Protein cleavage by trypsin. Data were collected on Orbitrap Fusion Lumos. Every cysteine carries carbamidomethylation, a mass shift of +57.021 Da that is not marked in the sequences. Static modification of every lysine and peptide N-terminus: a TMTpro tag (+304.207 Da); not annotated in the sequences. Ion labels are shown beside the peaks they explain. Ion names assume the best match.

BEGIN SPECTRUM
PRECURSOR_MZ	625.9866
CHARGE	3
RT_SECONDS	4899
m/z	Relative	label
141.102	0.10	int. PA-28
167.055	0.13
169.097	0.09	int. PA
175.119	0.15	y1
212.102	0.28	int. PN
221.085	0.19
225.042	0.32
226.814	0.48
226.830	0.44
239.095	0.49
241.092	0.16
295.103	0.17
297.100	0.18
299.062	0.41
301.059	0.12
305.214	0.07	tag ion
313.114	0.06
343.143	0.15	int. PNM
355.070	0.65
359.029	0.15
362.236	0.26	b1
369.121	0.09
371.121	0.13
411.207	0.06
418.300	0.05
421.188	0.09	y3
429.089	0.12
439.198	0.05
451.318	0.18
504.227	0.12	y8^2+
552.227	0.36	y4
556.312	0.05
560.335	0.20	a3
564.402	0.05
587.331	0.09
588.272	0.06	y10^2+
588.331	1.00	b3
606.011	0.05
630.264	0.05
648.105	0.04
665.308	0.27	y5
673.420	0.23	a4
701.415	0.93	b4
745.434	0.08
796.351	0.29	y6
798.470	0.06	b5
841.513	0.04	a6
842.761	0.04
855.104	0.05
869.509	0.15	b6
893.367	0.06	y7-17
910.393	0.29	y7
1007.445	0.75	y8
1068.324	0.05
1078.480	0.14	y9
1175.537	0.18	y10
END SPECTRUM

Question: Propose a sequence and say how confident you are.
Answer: GPQ(+0.98)LPAPNMLMMDR (0.98)

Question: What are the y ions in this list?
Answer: y1, y3, y4, y5, y6, y7, y8, y9 and y10.

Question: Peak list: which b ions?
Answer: b1, b3, b4, b5 and b6.

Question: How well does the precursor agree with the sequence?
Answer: Computed m/z 625.9865, giving +0.1 ppm error.